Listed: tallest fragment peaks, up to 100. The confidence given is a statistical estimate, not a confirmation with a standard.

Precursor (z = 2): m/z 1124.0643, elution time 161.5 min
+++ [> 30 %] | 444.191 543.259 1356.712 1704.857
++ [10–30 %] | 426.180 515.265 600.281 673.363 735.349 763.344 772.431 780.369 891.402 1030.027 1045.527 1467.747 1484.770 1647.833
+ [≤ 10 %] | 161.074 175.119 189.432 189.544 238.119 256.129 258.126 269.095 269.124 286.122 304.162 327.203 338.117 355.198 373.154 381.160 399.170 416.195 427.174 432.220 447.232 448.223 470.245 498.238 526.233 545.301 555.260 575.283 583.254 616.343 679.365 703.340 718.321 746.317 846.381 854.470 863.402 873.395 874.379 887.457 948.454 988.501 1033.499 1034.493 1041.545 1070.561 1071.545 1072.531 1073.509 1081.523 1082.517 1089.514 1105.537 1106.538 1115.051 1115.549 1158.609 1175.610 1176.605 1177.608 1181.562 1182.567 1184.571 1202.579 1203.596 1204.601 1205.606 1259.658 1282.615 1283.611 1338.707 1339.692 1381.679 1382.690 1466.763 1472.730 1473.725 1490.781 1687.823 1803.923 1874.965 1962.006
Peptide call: (+57.02)-MPSAVGYQPTLGTDVGALQER (prob. 0.55); else M(+57.02)PSAVGYQPTLGTDVGALQER (prob. 0.35)
Localization is not certain.
Fragment annotation (first sequence): a1 (161.074), y1 (175.119), internal PSA-H2O (238.119), internal PSA (256.129), a2 (258.126), b2 (286.122), y2 (304.162), internal PSAV (355.198), b3 (373.154), a4 (416.195), b4-H2O (426.180), y3 (432.220), b4 (444.191), a5 (515.265), b5 (543.259), y4 (545.301), internal PSAVGY (575.283), b6 (600.281), y5 (616.343), y6 (673.363), a7 (735.349), b7 (763.344), y7 (772.431), a8 (863.402), b8-H2O (873.395), b8-NH3 (874.379), y8 (887.457), b8 (891.402), y9 (988.501), y20^2 (1030.027), y10 (1045.527), prec-H2O^2 (1115.051), prec-NH3^2 (1115.549), y11 (1158.609), b11-H2O (1184.571), b11 (1202.579), y12 (1259.658), y13-H2O (1338.707), y13-NH3 (1339.692), y13 (1356.712), y14-H2O (1466.763), y14-NH3 (1467.747), y14 (1484.770), y15 (1647.833), y16-NH3 (1687.823), y16 (1704.857), y17 (1803.923), y18 (1874.965), y19 (1962.006)

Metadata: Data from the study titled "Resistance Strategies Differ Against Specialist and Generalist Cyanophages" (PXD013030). Sample details: organism: Synechococcus; treatment: cyanophage infection. The protein sample was treated with trypsin for digestion. The mass spectrometer used was Q Exactive, with HCD as the fragmentation method.